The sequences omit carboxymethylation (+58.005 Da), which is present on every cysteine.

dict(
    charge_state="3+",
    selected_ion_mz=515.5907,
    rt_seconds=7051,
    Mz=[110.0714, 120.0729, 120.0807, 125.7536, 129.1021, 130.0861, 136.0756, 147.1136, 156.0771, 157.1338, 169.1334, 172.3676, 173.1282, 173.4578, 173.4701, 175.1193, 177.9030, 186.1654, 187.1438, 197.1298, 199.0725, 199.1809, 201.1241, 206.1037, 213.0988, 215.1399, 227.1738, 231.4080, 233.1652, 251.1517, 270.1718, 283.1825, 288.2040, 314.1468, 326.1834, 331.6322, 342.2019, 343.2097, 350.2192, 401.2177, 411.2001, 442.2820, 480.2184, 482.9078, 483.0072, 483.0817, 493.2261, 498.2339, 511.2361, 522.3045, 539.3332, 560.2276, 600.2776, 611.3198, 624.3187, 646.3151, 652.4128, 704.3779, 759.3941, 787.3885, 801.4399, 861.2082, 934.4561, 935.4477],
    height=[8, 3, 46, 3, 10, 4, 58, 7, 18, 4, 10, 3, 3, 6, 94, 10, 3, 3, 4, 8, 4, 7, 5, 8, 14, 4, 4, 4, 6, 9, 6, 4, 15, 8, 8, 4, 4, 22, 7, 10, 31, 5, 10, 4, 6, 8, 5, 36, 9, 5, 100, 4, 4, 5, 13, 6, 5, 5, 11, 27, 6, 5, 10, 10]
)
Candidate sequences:
#1 IHVCLYFISPTGH | 0.99
Formula: C72H105N17O19S
Precursor mass error: +0.6 ppm
Explained intensity: 43%
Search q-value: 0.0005
Species: Homo sapiens
Precursor neutral mass: 1543.750 Da
Specificity: one end was not made by the enzyme
Peak annotations: 110.0714 is imm(H), 120.0807 is imm(F), 136.0756 is imm(Y), 156.0771 is y(1), 173.1282 is int. IS-28, 201.1241 is int. IS, 206.1037 is y(4)(2+), 213.0988 is y(2), 251.1517 is b(2), 314.1468 is y(3), 350.2192 is b(3), 411.2001 is y(4), 480.2184 is y(5)-18, 493.2261 is b(4)-18, 498.2339 is y(5), 511.2361 is b(4), 611.3198 is y(6), 624.3187 is b(5), 759.3941 is a(6), 787.3885 is b(6), 934.4561 is b(7)

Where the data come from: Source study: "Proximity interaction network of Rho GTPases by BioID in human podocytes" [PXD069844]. The sample was obtained from Homo sapiens. Recorded for this sample: material: immortalized podocytes, streptavidin pulldown; treatment: BioID bait Rac1; genotype: nucleotide-free mutant. Enzymatic digestion was performed using trypsin. MS/MS acquired on Orbitrap Fusion.